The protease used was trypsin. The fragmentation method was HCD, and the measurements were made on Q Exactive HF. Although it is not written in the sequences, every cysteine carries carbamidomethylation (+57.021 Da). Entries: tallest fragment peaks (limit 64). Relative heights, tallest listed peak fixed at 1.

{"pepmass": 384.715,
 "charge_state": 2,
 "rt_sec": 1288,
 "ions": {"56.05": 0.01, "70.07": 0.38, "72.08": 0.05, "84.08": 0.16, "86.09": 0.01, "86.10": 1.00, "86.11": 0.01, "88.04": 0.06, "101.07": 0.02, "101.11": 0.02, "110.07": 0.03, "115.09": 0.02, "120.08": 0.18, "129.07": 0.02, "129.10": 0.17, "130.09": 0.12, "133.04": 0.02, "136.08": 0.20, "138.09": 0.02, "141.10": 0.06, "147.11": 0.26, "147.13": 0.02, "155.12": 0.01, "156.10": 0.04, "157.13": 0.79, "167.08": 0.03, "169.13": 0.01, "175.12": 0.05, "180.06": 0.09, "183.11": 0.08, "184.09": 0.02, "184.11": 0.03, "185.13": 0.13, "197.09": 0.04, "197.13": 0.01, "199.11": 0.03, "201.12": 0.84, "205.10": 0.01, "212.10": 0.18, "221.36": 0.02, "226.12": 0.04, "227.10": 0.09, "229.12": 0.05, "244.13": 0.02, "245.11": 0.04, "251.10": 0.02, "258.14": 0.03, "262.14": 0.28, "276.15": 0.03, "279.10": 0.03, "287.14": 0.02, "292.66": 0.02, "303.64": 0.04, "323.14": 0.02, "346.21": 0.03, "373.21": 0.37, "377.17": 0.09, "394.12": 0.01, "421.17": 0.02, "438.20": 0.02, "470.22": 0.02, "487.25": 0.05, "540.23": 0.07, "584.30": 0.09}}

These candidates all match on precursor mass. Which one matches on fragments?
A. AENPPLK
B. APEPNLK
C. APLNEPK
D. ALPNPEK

Candidate D: ALPNPEK. How many b and y ions does each candidate match? 1 for A, 1 for B, 4 for C and 8 for D.

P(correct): 0.98
Matched peaks: immonium L/I (86.10), a2+ (157.13), immonium P (70.07), y3+ (373.21), y1+ (147.11), internal-PN (212.10), y1-H2O+ (129.10), immonium K-NH3 (84.08), b2+ (185.13), y1-NH3+ (130.09), y5+ (584.30), internal-PE (227.10), y4+ (487.25), y2+ (276.15), internal-PN-CO (184.11), y2-H2O+ (258.14), internal-PE-CO (199.11), internal-PNPE (438.20), y4++ (244.13), y5++ (292.66), immonium K (101.11), y4-NH3+ (470.22)